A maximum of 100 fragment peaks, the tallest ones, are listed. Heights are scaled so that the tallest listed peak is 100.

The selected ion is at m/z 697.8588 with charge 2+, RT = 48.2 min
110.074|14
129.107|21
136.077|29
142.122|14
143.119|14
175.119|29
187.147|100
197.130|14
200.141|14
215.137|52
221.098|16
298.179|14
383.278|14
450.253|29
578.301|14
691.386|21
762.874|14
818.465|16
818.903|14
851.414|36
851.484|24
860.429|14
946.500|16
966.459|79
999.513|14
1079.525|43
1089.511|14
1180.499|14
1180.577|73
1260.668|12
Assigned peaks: 175.12 = y1, 187.15 = a2, 197.13 = b2-H2O, 215.14 = b2, 298.18 = b3-H2O, 450.25 = y3, 578.30 = y4, 851.41 = y6, 966.46 = y7, 1079.53 = y8, 1180.58 = y9
Call: TLTIDC[Propionamide]VQFQR
P(correct): 75%
Precursor neutral mass: 1393.703 Da

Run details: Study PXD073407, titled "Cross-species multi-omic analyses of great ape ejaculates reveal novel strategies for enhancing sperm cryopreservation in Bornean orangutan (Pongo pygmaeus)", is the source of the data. Organisms in this study: Pan troglodytes and Pongo pygmaeus. Sample details: material: sperm cells. Peptides were produced with trypsin as the protease. The mass spectrometer was Orbitrap Fusion.